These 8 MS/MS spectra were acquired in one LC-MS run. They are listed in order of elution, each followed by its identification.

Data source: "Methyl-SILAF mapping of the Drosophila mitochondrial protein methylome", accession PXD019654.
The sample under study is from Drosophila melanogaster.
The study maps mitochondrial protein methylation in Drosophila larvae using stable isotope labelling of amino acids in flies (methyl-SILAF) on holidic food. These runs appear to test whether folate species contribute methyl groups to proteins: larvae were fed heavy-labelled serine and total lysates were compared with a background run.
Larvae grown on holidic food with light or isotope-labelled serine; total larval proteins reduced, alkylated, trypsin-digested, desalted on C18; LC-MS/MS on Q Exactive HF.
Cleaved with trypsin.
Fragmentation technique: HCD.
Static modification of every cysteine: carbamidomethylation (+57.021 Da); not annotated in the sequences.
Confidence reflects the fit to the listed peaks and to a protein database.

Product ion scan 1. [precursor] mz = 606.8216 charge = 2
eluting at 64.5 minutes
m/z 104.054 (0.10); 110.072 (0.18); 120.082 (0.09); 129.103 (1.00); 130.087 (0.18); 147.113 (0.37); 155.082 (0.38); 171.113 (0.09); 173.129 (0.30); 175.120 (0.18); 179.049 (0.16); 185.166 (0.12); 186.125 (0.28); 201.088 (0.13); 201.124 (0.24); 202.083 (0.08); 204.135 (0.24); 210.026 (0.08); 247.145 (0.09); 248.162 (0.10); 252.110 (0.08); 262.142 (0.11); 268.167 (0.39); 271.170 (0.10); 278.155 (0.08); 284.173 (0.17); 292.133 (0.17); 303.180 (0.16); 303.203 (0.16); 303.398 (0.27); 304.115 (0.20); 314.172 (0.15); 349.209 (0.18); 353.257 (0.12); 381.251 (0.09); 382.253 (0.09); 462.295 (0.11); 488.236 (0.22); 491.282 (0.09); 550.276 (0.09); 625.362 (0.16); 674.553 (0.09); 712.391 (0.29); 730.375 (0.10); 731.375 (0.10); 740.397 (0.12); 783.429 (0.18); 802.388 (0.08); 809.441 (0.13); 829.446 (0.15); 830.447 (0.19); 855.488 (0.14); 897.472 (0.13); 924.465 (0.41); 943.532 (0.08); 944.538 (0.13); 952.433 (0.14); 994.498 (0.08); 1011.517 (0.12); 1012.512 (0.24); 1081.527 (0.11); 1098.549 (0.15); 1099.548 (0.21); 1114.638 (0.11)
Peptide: LSGSQDLLDHK
Chance of being right: 90%
Interpreted peaks:
m/z 104.054 (0.10) ?; 110.072 (0.18) imm(H); 120.082 (0.09) ?; 129.103 (1.00) y1-H2O; 130.087 (0.18) y1-NH3; 147.113 (0.37) y1; 155.082 (0.38) ?; 171.113 (0.09) ?; 173.129 (0.30) a2; 175.120 (0.18) ?; 179.049 (0.16) ?; 185.166 (0.12) ?; 186.125 (0.28) ?; 201.088 (0.13) ?; 201.124 (0.24) b2; 202.083 (0.08) ?; 204.135 (0.24) ?; 210.026 (0.08) ?; 247.145 (0.09) ?; 248.162 (0.10) ?; 252.110 (0.08) ?; 262.142 (0.11) ?; 268.167 (0.39) ?; 271.170 (0.10) ?; 278.155 (0.08) ?; 284.173 (0.17) y2; 292.133 (0.17) ?; 303.180 (0.16) ?; 303.203 (0.16) ?; 303.398 (0.27) ?; 304.115 (0.20) ?; 314.172 (0.15) ?; 349.209 (0.18) ?; 353.257 (0.12) ?; 381.251 (0.09) ?; 382.253 (0.09) ?; 462.295 (0.11) ?; 488.236 (0.22) ?; 491.282 (0.09) ?; 550.276 (0.09) y10²⁺; 625.362 (0.16) ?; 674.553 (0.09) ?; 712.391 (0.29) ?; 730.375 (0.10) ?; 731.375 (0.10) ?; 740.397 (0.12) y6; 783.429 (0.18) ?; 802.388 (0.08) ?; 809.441 (0.13) ?; 829.446 (0.15) ?; 830.447 (0.19) ?; 855.488 (0.14) ?; 897.472 (0.13) ?; 924.465 (0.41) ?; 943.532 (0.08) ?; 944.538 (0.13) ?; 952.433 (0.14) ?; 994.498 (0.08) y9-H2O; 1011.517 (0.12) ?; 1012.512 (0.24) y9; 1081.527 (0.11) y10-H2O; 1098.549 (0.15) ?; 1099.548 (0.21) y10; 1114.638 (0.11) ?
Another precursor seems to contribute: LSNNASYLTTK, 2+, precursor 606.32. Ions: y2 248.162, y3 349.209, y4 462.295, y5 625.362, y6 712.391, y7 783.429, y8 897.472, y9 1011.517, y10 1098.549

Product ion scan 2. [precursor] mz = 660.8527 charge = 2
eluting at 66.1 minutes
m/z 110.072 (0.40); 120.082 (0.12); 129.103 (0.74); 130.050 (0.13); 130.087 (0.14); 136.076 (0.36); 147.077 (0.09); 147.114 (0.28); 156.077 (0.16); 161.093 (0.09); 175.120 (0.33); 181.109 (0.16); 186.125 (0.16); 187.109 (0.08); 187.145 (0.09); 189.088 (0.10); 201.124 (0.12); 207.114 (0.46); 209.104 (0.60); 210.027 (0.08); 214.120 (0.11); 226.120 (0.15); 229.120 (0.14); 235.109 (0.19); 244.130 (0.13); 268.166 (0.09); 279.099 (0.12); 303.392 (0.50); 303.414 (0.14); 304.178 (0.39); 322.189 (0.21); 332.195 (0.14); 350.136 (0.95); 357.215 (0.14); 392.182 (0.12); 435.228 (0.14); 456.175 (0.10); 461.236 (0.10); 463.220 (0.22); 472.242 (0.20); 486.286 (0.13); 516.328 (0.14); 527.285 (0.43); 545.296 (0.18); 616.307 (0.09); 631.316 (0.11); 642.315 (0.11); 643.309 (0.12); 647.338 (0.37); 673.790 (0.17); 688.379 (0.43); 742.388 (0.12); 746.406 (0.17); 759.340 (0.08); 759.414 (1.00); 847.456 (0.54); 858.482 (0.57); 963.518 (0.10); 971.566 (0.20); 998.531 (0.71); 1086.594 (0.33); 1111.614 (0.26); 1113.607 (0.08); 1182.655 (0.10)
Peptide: AYDLVAGDRNVK
Chance of being right: 99%
Interpreted peaks:
m/z 110.072 (0.40) ?; 120.082 (0.12) ?; 129.103 (0.74) y1-H2O; 130.050 (0.13) ?; 130.087 (0.14) y1-NH3; 136.076 (0.36) imm(Y); 147.077 (0.09) ?; 147.114 (0.28) y1; 156.077 (0.16) ?; 161.093 (0.09) ?; 175.120 (0.33) ?; 181.109 (0.16) ?; 186.125 (0.16) ?; 187.109 (0.08) ?; 187.145 (0.09) ?; 189.088 (0.10) ?; 201.124 (0.12) ?; 207.114 (0.46) a2; 209.104 (0.60) ?; 210.027 (0.08) ?; 214.120 (0.11) ?; 226.120 (0.15) ?; 229.120 (0.14) ?; 235.109 (0.19) b2; 244.130 (0.13) ?; 268.166 (0.09) ?; 279.099 (0.12) ?; 303.392 (0.50) ?; 303.414 (0.14) ?; 304.178 (0.39) ?; 322.189 (0.21) ?; 332.195 (0.14) ?; 350.136 (0.95) b3; 357.215 (0.14) ?; 392.182 (0.12) int. YDL; 435.228 (0.14) a4; 456.175 (0.10) ?; 461.236 (0.10) ?; 463.220 (0.22) b4; 472.242 (0.20) ?; 486.286 (0.13) y9²⁺; 516.328 (0.14) y4; 527.285 (0.43) ?; 545.296 (0.18) ?; 616.307 (0.09) ?; 631.316 (0.11) ?; 642.315 (0.11) ?; 643.309 (0.12) ?; 647.338 (0.37) ?; 673.790 (0.17) ?; 688.379 (0.43) y6; 742.388 (0.12) y7-NH3; 746.406 (0.17) ?; 759.340 (0.08) ?; 759.414 (1.00) y7; 847.456 (0.54) ?; 858.482 (0.57) y8; 963.518 (0.10) ?; 971.566 (0.20) y9; 998.531 (0.71) ?; 1086.594 (0.33) y10; 1111.614 (0.26) ?; 1113.607 (0.08) ?; 1182.655 (0.10) ?

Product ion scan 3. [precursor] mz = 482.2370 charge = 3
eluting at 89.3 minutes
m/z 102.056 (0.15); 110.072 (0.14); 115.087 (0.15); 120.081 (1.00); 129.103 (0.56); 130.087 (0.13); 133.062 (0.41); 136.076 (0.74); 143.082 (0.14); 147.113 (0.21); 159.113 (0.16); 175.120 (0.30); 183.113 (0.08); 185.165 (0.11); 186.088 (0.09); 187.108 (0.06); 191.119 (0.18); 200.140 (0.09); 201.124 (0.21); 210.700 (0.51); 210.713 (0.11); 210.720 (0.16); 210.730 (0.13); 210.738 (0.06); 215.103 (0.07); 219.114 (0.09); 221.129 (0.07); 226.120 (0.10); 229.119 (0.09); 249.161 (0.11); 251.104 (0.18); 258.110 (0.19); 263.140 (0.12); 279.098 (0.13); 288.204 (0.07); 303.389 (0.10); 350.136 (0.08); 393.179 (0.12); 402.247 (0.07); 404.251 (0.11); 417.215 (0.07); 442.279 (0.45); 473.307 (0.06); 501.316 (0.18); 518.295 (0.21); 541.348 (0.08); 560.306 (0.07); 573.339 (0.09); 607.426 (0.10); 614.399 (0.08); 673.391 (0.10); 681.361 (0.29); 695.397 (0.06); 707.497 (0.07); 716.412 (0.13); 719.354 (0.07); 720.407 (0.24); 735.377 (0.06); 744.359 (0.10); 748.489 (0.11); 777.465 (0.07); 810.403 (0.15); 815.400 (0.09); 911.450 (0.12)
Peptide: AADYLTEYNSGIK
Chance of being right: 99%
Interpreted peaks:
m/z 102.056 (0.15) imm(E); 110.072 (0.14) ?; 115.087 (0.15) a2; 120.081 (1.00) ?; 129.103 (0.56) y1-H2O; 130.087 (0.13) y1-NH3; 133.062 (0.41) ?; 136.076 (0.74) imm(Y); 143.082 (0.14) b2; 147.113 (0.21) y1; 159.113 (0.16) y3²⁺; 175.120 (0.30) ?; 183.113 (0.08) ?; 185.165 (0.11) ?; 186.088 (0.09) ?; 187.108 (0.06) ?; 191.119 (0.18) ?; 200.140 (0.09) ?; 201.124 (0.21) ?; 210.700 (0.51) ?; 210.713 (0.11) ?; 210.720 (0.16) ?; 210.730 (0.13) ?; 210.738 (0.06) ?; 215.103 (0.07) ?; 219.114 (0.09) ?; 221.129 (0.07) ?; 226.120 (0.10) ?; 229.119 (0.09) ?; 249.161 (0.11) ?; 251.104 (0.18) ?; 258.110 (0.19) b3; 263.140 (0.12) ?; 279.098 (0.13) ?; 288.204 (0.07) ?; 303.389 (0.10) ?; 350.136 (0.08) int. ADY; 393.179 (0.12) ?; 402.247 (0.07) ?; 404.251 (0.11) y4; 417.215 (0.07) ?; 442.279 (0.45) ?; 473.307 (0.06) ?; 501.316 (0.18) ?; 518.295 (0.21) y5; 541.348 (0.08) ?; 560.306 (0.07) ?; 573.339 (0.09) ?; 607.426 (0.10) ?; 614.399 (0.08) ?; 673.391 (0.10) ?; 681.361 (0.29) y6; 695.397 (0.06) ?; 707.497 (0.07) ?; 716.412 (0.13) ?; 719.354 (0.07) ?; 720.407 (0.24) ?; 735.377 (0.06) ?; 744.359 (0.10) ?; 748.489 (0.11) ?; 777.465 (0.07) ?; 810.403 (0.15) y7; 815.400 (0.09) ?; 911.450 (0.12) y8

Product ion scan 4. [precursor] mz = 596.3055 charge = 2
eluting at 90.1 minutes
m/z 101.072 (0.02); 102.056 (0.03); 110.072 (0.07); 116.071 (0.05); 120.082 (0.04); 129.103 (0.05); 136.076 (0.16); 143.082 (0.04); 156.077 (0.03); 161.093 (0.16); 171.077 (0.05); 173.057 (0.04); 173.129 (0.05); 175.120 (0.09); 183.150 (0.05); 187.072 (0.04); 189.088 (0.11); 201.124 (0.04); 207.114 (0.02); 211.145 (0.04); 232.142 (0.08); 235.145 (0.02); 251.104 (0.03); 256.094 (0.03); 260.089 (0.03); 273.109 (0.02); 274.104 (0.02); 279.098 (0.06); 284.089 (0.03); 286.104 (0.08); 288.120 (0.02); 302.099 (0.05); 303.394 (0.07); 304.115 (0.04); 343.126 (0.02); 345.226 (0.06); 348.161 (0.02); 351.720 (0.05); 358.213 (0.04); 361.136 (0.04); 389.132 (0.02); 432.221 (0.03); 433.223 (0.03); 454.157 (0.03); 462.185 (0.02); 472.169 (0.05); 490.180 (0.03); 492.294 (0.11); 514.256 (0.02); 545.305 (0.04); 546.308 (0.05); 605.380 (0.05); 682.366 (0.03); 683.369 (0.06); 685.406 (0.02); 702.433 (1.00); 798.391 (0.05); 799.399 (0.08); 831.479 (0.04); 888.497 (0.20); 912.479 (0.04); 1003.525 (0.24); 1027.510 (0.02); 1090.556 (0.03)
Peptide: TSDGEPLFIGR
Chance of being right: 99%
Interpreted peaks:
m/z 101.072 (0.02) ?; 102.056 (0.03) imm(E); 110.072 (0.07) ?; 116.071 (0.05) ?; 120.082 (0.04) imm(F); 129.103 (0.05) ?; 136.076 (0.16) ?; 143.082 (0.04) ?; 156.077 (0.03) ?; 161.093 (0.16) a2; 171.077 (0.05) b2-H2O; 173.057 (0.04) int. DG; 173.129 (0.05) ?; 175.120 (0.09) y1; 183.150 (0.05) int. PL-CO; 187.072 (0.04) int. GE; 189.088 (0.11) b2; 201.124 (0.04) ?; 207.114 (0.02) ?; 211.145 (0.04) int. PL; 232.142 (0.08) y2; 235.145 (0.02) ?; 251.104 (0.03) ?; 256.094 (0.03) ?; 260.089 (0.03) int. SDG; 273.109 (0.02) ?; 274.104 (0.02) ?; 279.098 (0.06) ?; 284.089 (0.03) int. DGE-H2O; 286.104 (0.08) b3-H2O; 288.120 (0.02) ?; 302.099 (0.05) int. DGE; 303.394 (0.07) ?; 304.115 (0.04) b3; 343.126 (0.02) b4-H2O; 345.226 (0.06) y3; 348.161 (0.02) ?; 351.720 (0.05) y6²⁺; 358.213 (0.04) int. PLF; 361.136 (0.04) b4; 389.132 (0.02) int. SDGE; 432.221 (0.03) ?; 433.223 (0.03) ?; 454.157 (0.03) ?; 462.185 (0.02) a5; 472.169 (0.05) b5-H2O; 490.180 (0.03) b5; 492.294 (0.11) y4; 514.256 (0.02) ?; 545.305 (0.04) ?; 546.308 (0.05) ?; 605.380 (0.05) y5; 682.366 (0.03) ?; 683.369 (0.06) ?; 685.406 (0.02) y6-NH3; 702.433 (1.00) y6; 798.391 (0.05) ?; 799.399 (0.08) ?; 831.479 (0.04) y7; 888.497 (0.20) y8; 912.479 (0.04) ?; 1003.525 (0.24) y9; 1027.510 (0.02) ?; 1090.556 (0.03) y10

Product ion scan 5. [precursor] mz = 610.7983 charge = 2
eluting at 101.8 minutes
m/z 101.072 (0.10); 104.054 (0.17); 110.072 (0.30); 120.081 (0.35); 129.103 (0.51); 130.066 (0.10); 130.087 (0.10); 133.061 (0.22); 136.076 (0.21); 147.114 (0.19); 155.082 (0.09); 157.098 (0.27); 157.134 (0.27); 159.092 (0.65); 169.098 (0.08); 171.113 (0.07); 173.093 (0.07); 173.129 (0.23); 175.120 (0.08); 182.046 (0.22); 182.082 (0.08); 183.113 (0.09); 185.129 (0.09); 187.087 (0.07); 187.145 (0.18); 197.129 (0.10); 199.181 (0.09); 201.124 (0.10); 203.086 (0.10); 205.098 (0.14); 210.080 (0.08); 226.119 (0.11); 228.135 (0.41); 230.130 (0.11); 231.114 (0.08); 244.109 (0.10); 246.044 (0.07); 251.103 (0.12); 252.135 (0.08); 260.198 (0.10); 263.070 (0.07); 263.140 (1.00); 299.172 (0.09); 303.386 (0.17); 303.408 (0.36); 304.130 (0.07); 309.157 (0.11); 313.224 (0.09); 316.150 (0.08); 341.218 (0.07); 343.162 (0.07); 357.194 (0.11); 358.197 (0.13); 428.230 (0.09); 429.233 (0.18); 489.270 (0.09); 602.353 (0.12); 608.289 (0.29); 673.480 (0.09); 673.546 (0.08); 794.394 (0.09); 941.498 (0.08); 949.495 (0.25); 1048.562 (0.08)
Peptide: DM[+15.9949]QDILNDLK
Chance of being right: 90%
Interpreted peaks:
m/z 101.072 (0.10) imm(Q); 104.054 (0.17) imm(M); 110.072 (0.30) ?; 120.081 (0.35) ?; 129.103 (0.51) y1-H2O; 130.066 (0.10) ?; 130.087 (0.10) y1-NH3; 133.061 (0.22) ?; 136.076 (0.21) ?; 147.114 (0.19) y1; 155.082 (0.09) ?; 157.098 (0.27) ?; 157.134 (0.27) ?; 159.092 (0.65) ?; 169.098 (0.08) ?; 171.113 (0.07) ?; 173.093 (0.07) ?; 173.129 (0.23) ?; 175.120 (0.08) ?; 182.046 (0.22) ?; 182.082 (0.08) ?; 183.113 (0.09) ?; 185.129 (0.09) ?; 187.087 (0.07) ?; 187.145 (0.18) ?; 197.129 (0.10) ?; 199.181 (0.09) ?; 201.124 (0.10) ?; 203.086 (0.10) ?; 205.098 (0.14) ?; 210.080 (0.08) ?; 226.119 (0.11) ?; 228.135 (0.41) ?; 230.130 (0.11) ?; 231.114 (0.08) ?; 244.109 (0.10) ?; 246.044 (0.07) ?; 251.103 (0.12) ?; 252.135 (0.08) ?; 260.198 (0.10) y2; 263.070 (0.07) b2; 263.140 (1.00) ?; 299.172 (0.09) ?; 303.386 (0.17) ?; 303.408 (0.36) ?; 304.130 (0.07) ?; 309.157 (0.11) ?; 313.224 (0.09) ?; 316.150 (0.08) ?; 341.218 (0.07) ?; 343.162 (0.07) ?; 357.194 (0.11) ?; 358.197 (0.13) y3-NH3; 428.230 (0.09) ?; 429.233 (0.18) ?; 489.270 (0.09) y4; 602.353 (0.12) y5; 608.289 (0.29) ?; 673.480 (0.09) ?; 673.546 (0.08) ?; 794.394 (0.09) ?; 941.498 (0.08) y8-NH3; 949.495 (0.25) ?; 1048.562 (0.08) ?

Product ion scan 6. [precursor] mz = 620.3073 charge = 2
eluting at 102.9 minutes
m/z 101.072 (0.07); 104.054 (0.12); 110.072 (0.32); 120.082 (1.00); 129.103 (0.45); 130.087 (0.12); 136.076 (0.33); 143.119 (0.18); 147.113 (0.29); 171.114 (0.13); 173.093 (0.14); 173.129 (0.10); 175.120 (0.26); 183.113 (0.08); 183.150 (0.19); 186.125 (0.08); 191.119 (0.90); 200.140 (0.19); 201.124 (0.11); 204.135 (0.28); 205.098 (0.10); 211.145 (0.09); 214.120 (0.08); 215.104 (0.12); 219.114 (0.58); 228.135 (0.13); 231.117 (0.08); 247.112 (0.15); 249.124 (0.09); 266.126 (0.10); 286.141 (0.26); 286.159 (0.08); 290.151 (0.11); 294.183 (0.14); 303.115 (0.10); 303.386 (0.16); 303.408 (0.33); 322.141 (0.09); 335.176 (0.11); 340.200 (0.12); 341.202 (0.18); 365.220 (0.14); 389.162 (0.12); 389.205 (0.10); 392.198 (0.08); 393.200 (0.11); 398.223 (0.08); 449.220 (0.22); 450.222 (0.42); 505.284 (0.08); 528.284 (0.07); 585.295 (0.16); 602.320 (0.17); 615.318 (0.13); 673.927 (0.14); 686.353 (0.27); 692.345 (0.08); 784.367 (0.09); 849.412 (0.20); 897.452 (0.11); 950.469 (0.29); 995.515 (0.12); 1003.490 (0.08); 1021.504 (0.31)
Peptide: AFATYASYAFK
Chance of being right: 99%
Interpreted peaks:
m/z 101.072 (0.07) ?; 104.054 (0.12) ?; 110.072 (0.32) ?; 120.082 (1.00) imm(F); 129.103 (0.45) y1-H2O; 130.087 (0.12) y1-NH3; 136.076 (0.33) imm(Y); 143.119 (0.18) ?; 147.113 (0.29) y1; 171.114 (0.13) ?; 173.093 (0.14) int. AT; 173.129 (0.10) ?; 175.120 (0.26) ?; 183.113 (0.08) ?; 183.150 (0.19) ?; 186.125 (0.08) ?; 191.119 (0.90) a2; 200.140 (0.19) ?; 201.124 (0.11) ?; 204.135 (0.28) ?; 205.098 (0.10) ?; 211.145 (0.09) ?; 214.120 (0.08) ?; 215.104 (0.12) ?; 219.114 (0.58) b2; 228.135 (0.13) ?; 231.117 (0.08) ?; 247.112 (0.15) ?; 249.124 (0.09) ?; 266.126 (0.10) ?; 286.141 (0.26) ?; 286.159 (0.08) ?; 290.151 (0.11) b3; 294.183 (0.14) y2; 303.115 (0.10) ?; 303.386 (0.16) ?; 303.408 (0.33) ?; 322.141 (0.09) int. YAS; 335.176 (0.11) ?; 340.200 (0.12) ?; 341.202 (0.18) ?; 365.220 (0.14) y3; 389.162 (0.12) ?; 389.205 (0.10) ?; 392.198 (0.08) ?; 393.200 (0.11) ?; 398.223 (0.08) ?; 449.220 (0.22) ?; 450.222 (0.42) ?; 505.284 (0.08) ?; 528.284 (0.07) y4; 585.295 (0.16) ?; 602.320 (0.17) ?; 615.318 (0.13) y5; 673.927 (0.14) ?; 686.353 (0.27) y6; 692.345 (0.08) ?; 784.367 (0.09) ?; 849.412 (0.20) y7; 897.452 (0.11) ?; 950.469 (0.29) y8; 995.515 (0.12) ?; 1003.490 (0.08) y9-H2O; 1021.504 (0.31) y9

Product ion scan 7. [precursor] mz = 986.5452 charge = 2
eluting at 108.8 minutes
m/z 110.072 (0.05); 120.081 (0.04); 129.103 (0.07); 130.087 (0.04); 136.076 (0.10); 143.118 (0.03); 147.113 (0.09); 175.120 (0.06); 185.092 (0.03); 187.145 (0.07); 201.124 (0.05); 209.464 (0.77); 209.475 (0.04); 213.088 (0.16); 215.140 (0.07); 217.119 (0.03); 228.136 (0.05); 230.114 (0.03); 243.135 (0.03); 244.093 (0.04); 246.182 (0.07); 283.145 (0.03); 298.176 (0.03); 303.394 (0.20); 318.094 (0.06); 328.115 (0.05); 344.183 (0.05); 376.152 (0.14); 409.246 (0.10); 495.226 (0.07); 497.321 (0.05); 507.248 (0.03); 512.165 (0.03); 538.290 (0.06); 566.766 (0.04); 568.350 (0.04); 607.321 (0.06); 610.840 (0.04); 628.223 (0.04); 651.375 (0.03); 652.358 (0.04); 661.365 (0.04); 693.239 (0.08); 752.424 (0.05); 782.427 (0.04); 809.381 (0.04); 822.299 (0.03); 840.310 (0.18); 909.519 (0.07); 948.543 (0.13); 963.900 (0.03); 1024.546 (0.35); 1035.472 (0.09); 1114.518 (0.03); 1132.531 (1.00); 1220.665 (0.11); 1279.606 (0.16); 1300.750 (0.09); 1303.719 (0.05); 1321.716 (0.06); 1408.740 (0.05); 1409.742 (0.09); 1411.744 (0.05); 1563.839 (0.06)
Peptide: GAVLRPSLDDPVTIEYVK
Chance of being right: 99%
Interpreted peaks:
m/z 110.072 (0.05) ?; 120.081 (0.04) ?; 129.103 (0.07) y1-H2O; 130.087 (0.04) y1-NH3; 136.076 (0.10) imm(Y); 143.118 (0.03) ?; 147.113 (0.09) y1; 175.120 (0.06) ?; 185.092 (0.03) ?; 187.145 (0.07) ?; 201.124 (0.05) ?; 209.464 (0.77) ?; 209.475 (0.04) ?; 213.088 (0.16) ?; 215.140 (0.07) ?; 217.119 (0.03) ?; 228.136 (0.05) b3; 230.114 (0.03) ?; 243.135 (0.03) ?; 244.093 (0.04) ?; 246.182 (0.07) y2; 283.145 (0.03) ?; 298.176 (0.03) int. PSL; 303.394 (0.20) ?; 318.094 (0.06) ?; 328.115 (0.05) int. DDP; 344.183 (0.05) int. TIE; 376.152 (0.14) ?; 409.246 (0.10) y3; 495.226 (0.07) ?; 497.321 (0.05) b5; 507.248 (0.03) int. TIEY; 512.165 (0.03) ?; 538.290 (0.06) y4; 566.766 (0.04) ?; 568.350 (0.04) ?; 607.321 (0.06) ?; 610.840 (0.04) b12²⁺; 628.223 (0.04) ?; 651.375 (0.03) y5; 652.358 (0.04) b13-H2O²⁺; 661.365 (0.04) b13²⁺; 693.239 (0.08) ?; 752.424 (0.05) y6; 782.427 (0.04) b15²⁺; 809.381 (0.04) ?; 822.299 (0.03) ?; 840.310 (0.18) ?; 909.519 (0.07) b9; 948.543 (0.13) y8; 963.900 (0.03) ?; 1024.546 (0.35) b10; 1035.472 (0.09) ?; 1114.518 (0.03) ?; 1132.531 (1.00) ?; 1220.665 (0.11) b12; 1279.606 (0.16) ?; 1300.750 (0.09) ?; 1303.719 (0.05) ?; 1321.716 (0.06) b13; 1408.740 (0.05) ?; 1409.742 (0.09) ?; 1411.744 (0.05) ?; 1563.839 (0.06) b15

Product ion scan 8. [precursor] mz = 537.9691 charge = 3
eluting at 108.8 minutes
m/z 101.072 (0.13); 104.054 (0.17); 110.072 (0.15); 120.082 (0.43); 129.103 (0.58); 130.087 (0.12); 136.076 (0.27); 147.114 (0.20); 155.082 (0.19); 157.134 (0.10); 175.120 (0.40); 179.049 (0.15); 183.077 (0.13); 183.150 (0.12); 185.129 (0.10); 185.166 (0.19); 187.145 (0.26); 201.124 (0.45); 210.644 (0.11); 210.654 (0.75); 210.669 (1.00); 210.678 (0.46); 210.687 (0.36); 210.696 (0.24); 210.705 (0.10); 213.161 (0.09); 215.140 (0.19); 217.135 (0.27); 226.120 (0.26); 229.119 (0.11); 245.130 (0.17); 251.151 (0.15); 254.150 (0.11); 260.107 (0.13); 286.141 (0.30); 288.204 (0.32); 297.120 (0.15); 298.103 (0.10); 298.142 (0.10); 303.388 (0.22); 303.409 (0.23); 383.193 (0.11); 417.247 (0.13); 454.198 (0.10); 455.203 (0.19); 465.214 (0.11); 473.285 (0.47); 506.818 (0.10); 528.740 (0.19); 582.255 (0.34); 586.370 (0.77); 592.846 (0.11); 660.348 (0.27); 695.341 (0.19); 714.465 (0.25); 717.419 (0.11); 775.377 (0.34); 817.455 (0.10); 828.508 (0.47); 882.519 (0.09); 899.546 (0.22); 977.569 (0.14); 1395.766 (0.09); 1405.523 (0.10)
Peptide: QADIGDLANKLNAIR
Chance of being right: 99%
Interpreted peaks:
m/z 101.072 (0.13) a1; 104.054 (0.17) ?; 110.072 (0.15) ?; 120.082 (0.43) ?; 129.103 (0.58) ?; 130.087 (0.12) ?; 136.076 (0.27) ?; 147.114 (0.20) ?; 155.082 (0.19) ?; 157.134 (0.10) ?; 175.120 (0.40) y1; 179.049 (0.15) ?; 183.077 (0.13) b2-NH3; 183.150 (0.12) ?; 185.129 (0.10) ?; 185.166 (0.19) ?; 187.145 (0.26) ?; 201.124 (0.45) ?; 210.644 (0.11) ?; 210.654 (0.75) ?; 210.669 (1.00) ?; 210.678 (0.46) ?; 210.687 (0.36) ?; 210.696 (0.24) ?; 210.705 (0.10) ?; 213.161 (0.09) ?; 215.140 (0.19) ?; 217.135 (0.27) ?; 226.120 (0.26) ?; 229.119 (0.11) ?; 245.130 (0.17) ?; 251.151 (0.15) ?; 254.150 (0.11) ?; 260.107 (0.13) ?; 286.141 (0.30) int. DIG; 288.204 (0.32) y2; 297.120 (0.15) b3-H2O; 298.103 (0.10) b3-NH3; 298.142 (0.10) ?; 303.388 (0.22) ?; 303.409 (0.23) ?; 383.193 (0.11) ?; 417.247 (0.13) ?; 454.198 (0.10) ?; 455.203 (0.19) ?; 465.214 (0.11) ?; 473.285 (0.47) y4; 506.818 (0.10) y9²⁺; 528.740 (0.19) ?; 582.255 (0.34) b6-H2O; 586.370 (0.77) y5; 592.846 (0.11) y11²⁺; 660.348 (0.27) ?; 695.341 (0.19) b7-H2O; 714.465 (0.25) y6; 717.419 (0.11) ?; 775.377 (0.34) ?; 817.455 (0.10) ?; 828.508 (0.47) y7; 882.519 (0.09) y8-NH3; 899.546 (0.22) y8; 977.569 (0.14) ?; 1395.766 (0.09) y13-NH3; 1405.523 (0.10) ?